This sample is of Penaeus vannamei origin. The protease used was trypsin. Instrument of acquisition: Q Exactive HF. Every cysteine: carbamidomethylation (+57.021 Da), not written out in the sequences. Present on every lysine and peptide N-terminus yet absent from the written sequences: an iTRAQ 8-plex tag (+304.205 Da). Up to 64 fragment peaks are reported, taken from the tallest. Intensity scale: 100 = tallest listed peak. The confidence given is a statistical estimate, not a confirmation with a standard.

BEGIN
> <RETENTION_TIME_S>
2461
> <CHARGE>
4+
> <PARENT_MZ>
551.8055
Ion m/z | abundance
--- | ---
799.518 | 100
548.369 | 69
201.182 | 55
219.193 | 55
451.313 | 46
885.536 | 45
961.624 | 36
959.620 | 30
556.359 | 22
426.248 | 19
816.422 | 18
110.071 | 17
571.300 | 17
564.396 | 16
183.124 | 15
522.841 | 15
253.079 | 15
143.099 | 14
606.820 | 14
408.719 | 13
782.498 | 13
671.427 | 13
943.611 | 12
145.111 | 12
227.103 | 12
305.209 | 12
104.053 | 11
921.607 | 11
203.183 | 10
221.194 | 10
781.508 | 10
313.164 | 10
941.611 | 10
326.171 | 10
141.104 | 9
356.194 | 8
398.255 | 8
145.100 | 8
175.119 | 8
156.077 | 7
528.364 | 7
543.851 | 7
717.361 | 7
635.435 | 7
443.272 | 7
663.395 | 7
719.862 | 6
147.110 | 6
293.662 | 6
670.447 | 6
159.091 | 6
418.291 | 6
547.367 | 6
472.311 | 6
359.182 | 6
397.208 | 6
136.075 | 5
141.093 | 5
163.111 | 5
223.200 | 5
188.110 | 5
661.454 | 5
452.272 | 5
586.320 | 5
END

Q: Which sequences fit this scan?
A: SGHMVPIDAPEMALK - secure, 99%

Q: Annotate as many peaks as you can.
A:
104.053 imm M
110.071 imm H
293.662 b3^2
305.209 intact tag
359.182 b4^2
408.719 b5^2
451.313 y1
547.367 y2-NH3
564.396 y2
571.300 b8^2
586.320 b3
606.820 b9^2
635.435 y3
717.361 b4
719.862 b11^2
816.422 b5

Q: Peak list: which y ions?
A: y1, y2 and y3.

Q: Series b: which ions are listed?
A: b3, b4, b5, b8, b9 and b11.